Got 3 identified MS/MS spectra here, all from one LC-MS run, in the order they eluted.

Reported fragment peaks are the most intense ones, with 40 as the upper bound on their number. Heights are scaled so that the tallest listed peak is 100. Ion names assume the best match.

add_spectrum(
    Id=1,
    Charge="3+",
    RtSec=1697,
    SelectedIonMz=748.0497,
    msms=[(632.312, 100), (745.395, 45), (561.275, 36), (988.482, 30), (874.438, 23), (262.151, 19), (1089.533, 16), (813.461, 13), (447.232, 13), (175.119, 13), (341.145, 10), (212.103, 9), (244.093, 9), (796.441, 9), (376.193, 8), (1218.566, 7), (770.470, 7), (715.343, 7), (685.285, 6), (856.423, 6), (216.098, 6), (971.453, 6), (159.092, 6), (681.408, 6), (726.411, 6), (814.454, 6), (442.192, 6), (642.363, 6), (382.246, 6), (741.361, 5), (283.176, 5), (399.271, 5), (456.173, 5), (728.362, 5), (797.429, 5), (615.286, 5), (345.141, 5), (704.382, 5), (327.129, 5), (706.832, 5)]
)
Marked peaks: [(175.119, "y1 +R"), (262.151, "y2 +S"), (376.193, "y3 +N"), (447.232, "y4 +A"), (561.275, "y5 +N"), (632.312, "y6 +A"), (745.395, "y7 +I"), (874.438, "y8 +E"), (988.482, "y9 +N"), (1089.533, "y10 +T"), (1218.566, "y11 +E"), (715.343, "y13²⁺ +PN"), (399.271, "b3 +[+43.0058]-KKV"), (813.461, "b6 +WLD"), (615.286, "y6-NH3"), (728.362, "y7-NH3"), (856.423, "y8-H2O"), (971.453, "y9-NH3"), (283.176, "b2-NH3"), (382.246, "b3-NH3"), (681.408, "b5-NH3"), (796.441, "b6-NH3"), (212.103, "int PN"), (216.098, "int TN"), (244.093, "int NE"), (327.129, "int DPN"), (341.145, "int PNE"), (345.141, "int NET"), (442.192, "int PNET"), (456.173, "int DPNE"), (159.092, "imm. W")]
Putative peptide: [+43.0058]-KKVWLDPNETNEIANANSR
ID confidence: 85%
Mods: carbamylation on the N-terminus; Mass error: +6.0 ppm; From protein: Large ribosomal subunit protein eL19 (Rpl19, P84099); Order taken from the database: K1-V3, W4-D6, P7-N8

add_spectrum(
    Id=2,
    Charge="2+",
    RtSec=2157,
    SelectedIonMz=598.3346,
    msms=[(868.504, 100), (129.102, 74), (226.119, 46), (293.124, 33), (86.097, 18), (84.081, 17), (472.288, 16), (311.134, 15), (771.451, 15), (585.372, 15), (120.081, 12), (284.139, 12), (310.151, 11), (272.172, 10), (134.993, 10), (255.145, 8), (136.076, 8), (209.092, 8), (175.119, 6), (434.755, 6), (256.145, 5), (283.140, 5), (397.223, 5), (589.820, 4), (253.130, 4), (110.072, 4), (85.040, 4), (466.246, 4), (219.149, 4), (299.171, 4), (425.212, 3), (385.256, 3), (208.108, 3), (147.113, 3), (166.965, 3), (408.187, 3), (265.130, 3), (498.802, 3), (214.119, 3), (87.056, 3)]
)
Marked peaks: [(175.119, "y1 +R"), (272.172, "y2 +P"), (385.256, "y3 +L"), (472.288, "y4 +S"), (585.372, "y5 +I"), (771.451, "y6 +W"), (868.504, "y7 +P"), (434.755, "y7²⁺"), (498.802, "y8²⁺ +K"), (425.212, "b4"), (255.145, "y2-NH3"), (310.151, "b3-H2O"), (311.134, "b3-NH3"), (408.187, "b4-NH3"), (397.223, "a4"), (589.820, "prec-NH3²⁺"), (256.145, "int PW-CO"), (284.139, "int PW"), (84.081, "imm. K-NH3"), (86.097, "imm. L/I"), (87.056, "imm. N")]
Putative peptide: [+27.9949]-GNKPWISLPR
ID confidence: 85%
Mods: formylation on the N-terminus; Mass error: +3.1 ppm; Order taken from the database: G1-N2

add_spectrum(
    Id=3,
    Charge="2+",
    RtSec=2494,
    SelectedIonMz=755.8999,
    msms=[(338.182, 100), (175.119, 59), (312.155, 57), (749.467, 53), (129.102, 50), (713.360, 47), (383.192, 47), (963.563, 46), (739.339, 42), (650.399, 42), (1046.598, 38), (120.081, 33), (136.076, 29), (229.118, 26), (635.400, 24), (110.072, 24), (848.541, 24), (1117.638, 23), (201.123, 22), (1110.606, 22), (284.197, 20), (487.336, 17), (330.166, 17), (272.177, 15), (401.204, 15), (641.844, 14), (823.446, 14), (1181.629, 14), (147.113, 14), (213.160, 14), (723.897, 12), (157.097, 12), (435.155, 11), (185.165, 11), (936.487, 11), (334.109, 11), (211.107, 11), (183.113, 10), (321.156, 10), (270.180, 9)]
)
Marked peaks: [(175.119, "y1 +R"), (487.336, "y4 +ALK"), (650.399, "y5 +Y"), (749.467, "y6 +V"), (848.541, "y7 +V"), (963.563, "y8 +D"), (1110.606, "y9 +M[+15.9949]"), (1181.629, "y10 +A"), (641.844, "y11²⁺ +T"), (229.118, "b2 +[+27.9949]-TV"), (330.166, "b3 +T"), (401.204, "b4 +A"), (1046.598, "y9-CH4SO"), (1117.638, "y10-CH4SO"), (211.107, "b2-H2O"), (312.155, "b3-H2O"), (383.192, "b4-H2O"), (201.123, "a2"), (723.897, "prec-CH4SO²⁺"), (334.109, "int AM[+15.9949]D"), (435.155, "int TAM[+15.9949]D"), (136.076, "imm. Y")]
Putative peptide: [+27.9949]-TVTAM[+15.9949]DVVYALKR
ID confidence: 90%
Mods: formylation on the N-terminus and oxidation on M5; Mass error: -0.6 ppm; Order taken from the database: T1-V2, A10-K12

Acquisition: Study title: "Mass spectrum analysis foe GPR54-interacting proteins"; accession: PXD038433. Sample origin: Mus musculus. The study asks how the GPCR Gpr54, activated by kisspeptin-10 (Kp-10), controls Src kinase activity in osteoclasts. Gpr54 was immunoprecipitated from RAW264.7 macrophage lysates with or without 20 minutes of Kp-10 treatment, and co-precipitated proteins, especially phosphatases, were identified by label-free mass spectrometry. The sample: strain: RAW264.7; material: macrophage cell line whole-cell lysate; time: 20 minutes; extract: anti-Gpr54 immunoprecipitation, on-bead tryptic digest. Proteins were proteolysed with trypsin. These are HCD spectra acquired on Q Exactive.